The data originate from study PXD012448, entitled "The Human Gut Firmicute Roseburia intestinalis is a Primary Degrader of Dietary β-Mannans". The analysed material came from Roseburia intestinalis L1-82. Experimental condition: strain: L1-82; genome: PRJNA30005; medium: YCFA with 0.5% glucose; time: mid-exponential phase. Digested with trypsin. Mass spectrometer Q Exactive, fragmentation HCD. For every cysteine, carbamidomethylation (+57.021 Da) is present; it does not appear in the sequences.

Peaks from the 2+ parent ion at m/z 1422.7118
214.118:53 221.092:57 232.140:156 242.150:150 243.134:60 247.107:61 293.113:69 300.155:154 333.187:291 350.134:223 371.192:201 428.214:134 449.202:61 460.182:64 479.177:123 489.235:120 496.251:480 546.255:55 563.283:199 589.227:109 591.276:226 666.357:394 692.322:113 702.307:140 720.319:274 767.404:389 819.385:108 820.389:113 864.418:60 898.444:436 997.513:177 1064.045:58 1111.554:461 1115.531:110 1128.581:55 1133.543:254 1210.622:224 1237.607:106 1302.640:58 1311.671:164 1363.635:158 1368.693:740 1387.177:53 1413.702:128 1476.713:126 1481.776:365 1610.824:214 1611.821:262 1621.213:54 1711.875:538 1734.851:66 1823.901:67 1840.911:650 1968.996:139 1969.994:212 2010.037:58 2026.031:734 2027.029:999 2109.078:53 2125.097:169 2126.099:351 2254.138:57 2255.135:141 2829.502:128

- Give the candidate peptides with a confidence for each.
  AGLEGYEVGKETELGTVNVMTGIYTGR, 99%

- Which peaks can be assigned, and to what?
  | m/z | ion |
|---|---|
| 2027.029 | y19 M+1 |
| 1368.693 | y13 |
| 2026.031 | y19 |
| 1840.911 | y17 |
| 1711.875 | y16 |
| 496.251 | y4 |
| 1111.554 | y10 |
| 898.444 | y8 |
| 666.357 | y6 |
| 767.404 | y7 |
| 1481.776 | y14 |
| 2126.099 | y20 M+1 |
| 333.187 | y3 |
| 720.319 | b7 |
| 1611.821 | y15 M+1 |
| 1133.543 | b11 |
| 591.276 | b6 |
| 1210.622 | y11 |
| 350.134 | EGY internal |
| 1610.824 | y15 |
| 1969.994 | y18 M+1 |
| 371.192 | b4 |
| 563.283 | a6 |
| 997.513 | y9 |
| 2125.097 | y20 |
| 1311.671 | y12 |
| 1363.635 | b13 |
| 232.140 | y2 |
| 300.155 | GLE internal |
| 242.150 | b3 |
| 2255.135 | y21 M+1 |
| 702.307 | b7-H2O |
| 1968.996 | y18 |
| 428.214 | b5 |
| 1413.702 | p-H2O++ |
| 1476.713 | b14 |
| 479.177 | EGYE internal |
| 820.389 | b8 M+1 |
| 692.322 | a7 |
| 1115.531 | b11-H2O |
| 819.385 | b8 |
| 1237.607 | y23++ |
| 293.113 | YE internal |
| 449.202 | GYEV internal |
| 243.134 | LE internal |
| 221.092 | GY internal |
| 2254.138 | y21 |
| 1387.177 | y26++ |
| 214.118 | VN internal |

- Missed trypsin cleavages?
  The peptide has 1, after K10.

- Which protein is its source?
  Phosphoenolpyruvate carboxykinase (ATP) (pckA, C7GDF5), residues 33 to 59.

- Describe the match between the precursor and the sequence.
  The deviation from the calculated m/z of 1422.7078 is +2.8 ppm.

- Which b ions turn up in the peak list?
  b3, b4, b5, b6, b7, b8, b11, b13 and b14.